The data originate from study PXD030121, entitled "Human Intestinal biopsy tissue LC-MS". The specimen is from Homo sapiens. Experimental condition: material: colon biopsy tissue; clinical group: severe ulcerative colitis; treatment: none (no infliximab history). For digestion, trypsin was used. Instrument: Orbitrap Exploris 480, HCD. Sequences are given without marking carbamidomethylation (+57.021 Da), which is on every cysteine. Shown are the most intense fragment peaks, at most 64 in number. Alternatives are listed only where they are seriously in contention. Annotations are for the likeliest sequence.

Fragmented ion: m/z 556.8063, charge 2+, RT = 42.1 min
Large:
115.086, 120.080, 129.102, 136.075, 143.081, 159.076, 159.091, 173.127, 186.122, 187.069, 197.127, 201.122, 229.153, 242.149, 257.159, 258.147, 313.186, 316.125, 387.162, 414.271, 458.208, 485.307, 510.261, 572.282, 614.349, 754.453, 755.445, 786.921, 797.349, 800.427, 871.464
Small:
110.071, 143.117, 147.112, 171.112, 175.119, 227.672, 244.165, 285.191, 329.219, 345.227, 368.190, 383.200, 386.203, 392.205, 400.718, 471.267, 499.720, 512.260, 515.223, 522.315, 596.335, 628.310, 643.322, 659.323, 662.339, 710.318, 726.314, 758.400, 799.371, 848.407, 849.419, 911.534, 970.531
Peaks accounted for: [(115.086, "a2"), (143.081, "b2"), (159.091, "immonium W"), (229.153, "y2"), (242.149, "b3"), (257.159, "int. AGK"), (285.191, "a4"), (313.186, "b4"), (386.203, "int. EAGK"), (387.162, "int. AWE"), (392.205, "y7-NH3^2"), (400.718, "y7^2"), (414.271, "y4"), (485.307, "y5"), (596.335, "y6-H2O"), (614.349, "y6"), (628.310, "b6"), (800.427, "y7"), (871.464, "y8"), (970.531, "y9")]
Candidate: AAVAWEAGKPL [99%]
Modified residues: none
Calculated mass: 1111.6026 Da
Matched intensity: 43%
Cleavages seen: 7 of 10
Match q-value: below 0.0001
Species: Homo sapiens
Neutral mass: 1111.598 Da
Cleavage: one end was not made by the enzyme
Residues the ladder does not order: G8-K9, P10-L11